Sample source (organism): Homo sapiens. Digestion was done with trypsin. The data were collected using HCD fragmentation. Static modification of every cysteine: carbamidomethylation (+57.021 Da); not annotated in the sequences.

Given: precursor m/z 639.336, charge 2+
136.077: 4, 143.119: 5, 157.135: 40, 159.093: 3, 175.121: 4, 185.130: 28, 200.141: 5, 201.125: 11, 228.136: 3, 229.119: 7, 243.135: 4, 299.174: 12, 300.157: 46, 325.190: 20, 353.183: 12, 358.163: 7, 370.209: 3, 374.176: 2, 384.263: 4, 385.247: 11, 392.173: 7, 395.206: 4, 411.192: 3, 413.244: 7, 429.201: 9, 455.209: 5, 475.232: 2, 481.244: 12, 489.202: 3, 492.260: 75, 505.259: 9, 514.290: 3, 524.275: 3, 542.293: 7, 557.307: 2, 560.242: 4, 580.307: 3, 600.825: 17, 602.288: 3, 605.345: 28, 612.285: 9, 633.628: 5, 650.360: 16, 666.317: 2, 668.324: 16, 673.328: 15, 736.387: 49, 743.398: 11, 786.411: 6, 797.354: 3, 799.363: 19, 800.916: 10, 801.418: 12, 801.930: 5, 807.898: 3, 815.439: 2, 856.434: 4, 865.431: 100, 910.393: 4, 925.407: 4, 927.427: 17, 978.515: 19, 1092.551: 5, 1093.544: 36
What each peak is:
  175.121 y1 +R
  395.206 y3 +GY
  492.260 y4 +P
  605.345 y5 +L
  736.387 y6 +M
  865.431 y7 +E
  978.515 y8 +I
  1093.544 y9 +N(+0.98)
  185.130 b2 +AL
  300.157 b3 +N(+0.98)
  413.244 b4 +I
  673.328 b6 +EM
  786.411 b7 +L
  475.232 y4-NH3
  481.244 y8-NH3^2
  524.275 b5-H2O
  157.135 a2
  385.247 a4
  201.125 int LN(+0.98)-CO
  229.119 int LN(+0.98)
  243.135 int IE
  358.163 int N(+0.98)IE
  374.176 int IEM
  489.202 int N(+0.98)IEM
  136.077 immonium Y
Best hit: ALN(+0.98)IEMLPGYR
Probability: 0.99
PTMs: deamidation on N3
Chemical formula: C57H92N14O17S
Calculated monoisotopic mass: 1276.6486 Da
Backbone bonds with an ion: 8 of 10
Protein: Procollagen galactosyltransferase 2 (COLGALT2, Q8IYK4)
Observed mass: 1276.657 Da
Order not shown by the fragments: A1-L2, G9-Y10